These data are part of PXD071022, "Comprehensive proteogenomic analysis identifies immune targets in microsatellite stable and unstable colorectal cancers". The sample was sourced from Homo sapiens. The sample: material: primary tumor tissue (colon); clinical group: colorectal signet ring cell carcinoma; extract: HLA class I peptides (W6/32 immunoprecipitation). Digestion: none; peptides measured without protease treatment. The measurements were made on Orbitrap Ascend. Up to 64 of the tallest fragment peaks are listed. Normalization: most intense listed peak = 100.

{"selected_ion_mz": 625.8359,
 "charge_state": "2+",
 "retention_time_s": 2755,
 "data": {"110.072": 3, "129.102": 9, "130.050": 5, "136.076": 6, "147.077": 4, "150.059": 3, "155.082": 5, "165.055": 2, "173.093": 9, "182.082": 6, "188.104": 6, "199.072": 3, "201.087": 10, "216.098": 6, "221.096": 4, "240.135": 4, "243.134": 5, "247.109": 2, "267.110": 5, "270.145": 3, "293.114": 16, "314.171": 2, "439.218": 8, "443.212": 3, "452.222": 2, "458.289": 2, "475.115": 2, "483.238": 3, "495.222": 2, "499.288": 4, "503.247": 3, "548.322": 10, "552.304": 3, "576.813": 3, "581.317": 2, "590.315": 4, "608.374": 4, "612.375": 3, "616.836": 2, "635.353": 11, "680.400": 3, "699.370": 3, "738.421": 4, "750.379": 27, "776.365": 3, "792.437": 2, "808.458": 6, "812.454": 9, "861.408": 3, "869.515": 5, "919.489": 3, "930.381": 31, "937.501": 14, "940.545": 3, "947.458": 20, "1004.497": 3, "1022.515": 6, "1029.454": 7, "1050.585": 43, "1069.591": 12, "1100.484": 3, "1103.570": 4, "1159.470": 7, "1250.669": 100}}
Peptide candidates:
#1 AEIEQKIKEY [very strong]
PTMs: none
Matched intensity: 53%
Backbone bonds with an ion: 9 of 9
Protein: Ras association domain-containing protein 1 (RASSF1, Q9NS23)
Location: 137-146
Explained peaks:
136.076,imm(Y)
173.093,a2
182.082,y1
201.087,b2
293.114,y2-H2O
314.171,b3
439.218,y3
443.212,b4
499.288,internal-IEQK
552.304,y4
581.317,y9-H2O 2+
590.315,y9 2+
616.836,precursor-H2O 2+
680.400,y5
699.370,b6
808.458,y6
812.454,b7
919.489,y7-H2O
937.501,y7
940.545,b8
1050.585,y8
1069.591,b9
1250.669,precursor